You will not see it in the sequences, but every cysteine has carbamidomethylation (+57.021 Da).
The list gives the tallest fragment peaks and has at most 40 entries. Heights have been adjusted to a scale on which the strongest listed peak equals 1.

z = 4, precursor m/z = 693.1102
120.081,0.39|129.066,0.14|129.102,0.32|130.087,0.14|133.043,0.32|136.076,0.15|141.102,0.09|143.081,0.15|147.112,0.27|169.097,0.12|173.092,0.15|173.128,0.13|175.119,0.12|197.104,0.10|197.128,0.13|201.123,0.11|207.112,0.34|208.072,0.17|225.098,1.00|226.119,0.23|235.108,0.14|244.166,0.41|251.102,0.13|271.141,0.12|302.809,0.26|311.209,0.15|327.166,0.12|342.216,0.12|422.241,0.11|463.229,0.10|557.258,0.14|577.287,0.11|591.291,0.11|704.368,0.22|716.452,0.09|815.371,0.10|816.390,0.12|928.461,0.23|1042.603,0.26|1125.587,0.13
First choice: SHPVEHQLPAGITAECPTQTEILLK
Confidence in the match: fairly high, 90%
Chemical formula: C121H197N33O39S
Share of listed intensity explained: 48%
Backbone bonds with an ion: 7 of 24
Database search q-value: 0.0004
Protein match: Large ribosomal subunit protein uL6 (rplF, B4F1J9)
Measured neutral mass: 2768.412 Da
Assigned peaks:
m/z 225.098: b2
m/z 129.102: y1-H2O
m/z 133.043: immonium C(cam)
m/z 147.112: y1
m/z 1042.603: y9
m/z 928.461: b8
m/z 226.119: int(PAG)
m/z 704.368: int(PVEHQL)
m/z 557.258: int(PTQTE)
m/z 130.087: y1-NH3
m/z 327.166: int(PTQ)
m/z 577.287: b11^2+
m/z 815.371: b7
m/z 463.229: int(HPVE)
m/z 197.104: a2
m/z 716.452: y6

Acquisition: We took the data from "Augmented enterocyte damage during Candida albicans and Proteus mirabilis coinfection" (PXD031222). Species listed for the study: Candida albicans and Proteus mirabilis HI4320. Conditions of this sample: strain: HI4320; medium: KBM cell culture medium; treatment: none (unconditioned medium); time: 5 h. The protein sample was treated with trypsin for digestion. MS/MS acquired on Q Exactive HF.